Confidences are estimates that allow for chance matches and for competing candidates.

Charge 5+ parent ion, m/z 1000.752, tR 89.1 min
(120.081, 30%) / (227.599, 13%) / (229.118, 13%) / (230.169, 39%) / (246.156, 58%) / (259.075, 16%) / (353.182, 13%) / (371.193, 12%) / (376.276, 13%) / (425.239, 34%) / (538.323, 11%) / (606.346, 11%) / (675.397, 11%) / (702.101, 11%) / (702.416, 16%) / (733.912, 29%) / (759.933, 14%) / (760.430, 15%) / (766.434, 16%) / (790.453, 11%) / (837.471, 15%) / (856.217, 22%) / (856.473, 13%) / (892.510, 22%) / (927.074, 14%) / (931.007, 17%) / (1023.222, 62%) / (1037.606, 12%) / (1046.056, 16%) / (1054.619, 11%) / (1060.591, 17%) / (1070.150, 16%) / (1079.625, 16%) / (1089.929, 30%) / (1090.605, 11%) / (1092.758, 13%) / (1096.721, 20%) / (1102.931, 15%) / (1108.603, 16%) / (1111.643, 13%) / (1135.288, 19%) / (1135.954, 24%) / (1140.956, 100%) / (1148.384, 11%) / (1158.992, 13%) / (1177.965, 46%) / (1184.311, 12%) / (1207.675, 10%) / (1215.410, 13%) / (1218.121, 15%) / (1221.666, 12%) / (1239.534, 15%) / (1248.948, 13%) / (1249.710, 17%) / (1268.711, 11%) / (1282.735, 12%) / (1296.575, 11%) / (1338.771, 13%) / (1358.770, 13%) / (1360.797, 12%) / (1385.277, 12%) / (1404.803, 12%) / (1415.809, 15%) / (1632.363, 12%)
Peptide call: ISTSLPVLDLIDAIQPGSINYDLLK[TMT6plex]TENLDDEEK[TMT6plex]LNNAK[TMT6plex]
Probability correct: 90%
Close rivals: nothing close
Modified residues: a TMT 6/10/11-plex tag on K25, a TMT 6/10/11-plex tag on K34 and a TMT 6/10/11-plex tag on K39 | Molecular formula: C213[13C]12H371N50[15N]3O73 | Theoretical neutral mass: 4998.7261 Da | Share of listed intensity explained: 30% | Cleavages seen: 10 of 38 | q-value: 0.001 | Neutral mass: 4998.724 Da
Annotation: y1 376.276, y4 675.397, y8^2 702.416, y9^2 759.933, y12^2 931.007, y14^2 1046.056, y21^3 1060.591, y23^3 1108.603, y24^3 1140.956, b13 1338.771, b4-18 371.193, b12-18 1249.710, int(PVLD) 425.239, int(PVLDL) 538.323, cleaved tag 230.169, y9^2 13C 760.430

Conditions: Derived from Mus musculus. The enzyme used for digestion was trypsin. Data were collected with HCD fragmentation on Orbitrap Exploris 240.